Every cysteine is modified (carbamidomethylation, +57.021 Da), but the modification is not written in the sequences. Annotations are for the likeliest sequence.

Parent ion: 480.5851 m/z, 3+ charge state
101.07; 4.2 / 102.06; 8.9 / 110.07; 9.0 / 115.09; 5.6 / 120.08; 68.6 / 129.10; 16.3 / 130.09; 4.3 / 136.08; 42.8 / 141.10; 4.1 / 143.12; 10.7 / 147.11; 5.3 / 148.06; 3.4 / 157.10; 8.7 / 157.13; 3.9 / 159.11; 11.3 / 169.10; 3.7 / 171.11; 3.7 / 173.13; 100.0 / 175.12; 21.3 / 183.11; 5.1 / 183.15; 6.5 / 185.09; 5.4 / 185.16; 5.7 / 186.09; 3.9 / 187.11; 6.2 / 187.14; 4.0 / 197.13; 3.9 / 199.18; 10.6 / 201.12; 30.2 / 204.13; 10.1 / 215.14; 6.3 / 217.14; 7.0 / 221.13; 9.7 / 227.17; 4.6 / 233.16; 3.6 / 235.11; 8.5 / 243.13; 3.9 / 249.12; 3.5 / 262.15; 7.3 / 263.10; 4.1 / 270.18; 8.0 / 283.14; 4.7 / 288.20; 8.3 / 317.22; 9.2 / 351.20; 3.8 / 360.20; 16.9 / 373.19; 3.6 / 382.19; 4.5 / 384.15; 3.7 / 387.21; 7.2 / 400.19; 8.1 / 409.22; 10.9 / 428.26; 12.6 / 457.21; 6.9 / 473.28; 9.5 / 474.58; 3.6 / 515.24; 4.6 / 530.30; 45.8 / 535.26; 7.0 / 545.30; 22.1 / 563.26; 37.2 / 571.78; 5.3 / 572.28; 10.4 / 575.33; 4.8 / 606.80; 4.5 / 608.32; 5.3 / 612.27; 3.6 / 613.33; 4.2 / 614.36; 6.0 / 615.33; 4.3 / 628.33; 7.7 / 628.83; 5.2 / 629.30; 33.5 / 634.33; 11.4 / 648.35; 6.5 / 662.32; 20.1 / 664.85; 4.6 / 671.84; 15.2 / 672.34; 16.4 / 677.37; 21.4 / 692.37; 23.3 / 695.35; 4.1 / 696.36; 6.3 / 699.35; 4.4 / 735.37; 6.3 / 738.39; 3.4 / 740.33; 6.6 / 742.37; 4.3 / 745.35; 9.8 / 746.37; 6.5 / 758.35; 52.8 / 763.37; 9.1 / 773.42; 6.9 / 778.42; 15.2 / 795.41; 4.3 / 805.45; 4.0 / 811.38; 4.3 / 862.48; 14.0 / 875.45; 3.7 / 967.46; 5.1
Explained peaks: y1 +R (175.12), y3 +GQ (360.20), y4 +L (473.28), y5 +G (530.30), y6 +F (677.37), y7 +T (778.42), b4 (400.19), b5 +Y (563.26), b6 +V (662.32), b7 +T (763.37), b7 2+ (382.19), b9 +FG (967.46), b7-H2O (745.35), b7-H2O 2+ (373.19), a5 (535.26), a6 (634.33), a7 (735.37), p-H2O 3+ (474.58), immonium Q (101.07), immonium F (120.08), immonium Y (136.08)
Top hit: RGDAYVTFGLGQR (0.99)
Modified residues: none; Chemical formula: C63H98N20O19; Error: +1.2 ppm; Cleavages seen: 8 of 12

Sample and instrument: The sample: organism: Synechococcus; treatment: cyanophage infection. The sample was digested using trypsin. Fragmentation by HCD; spectra measured on Q Exactive.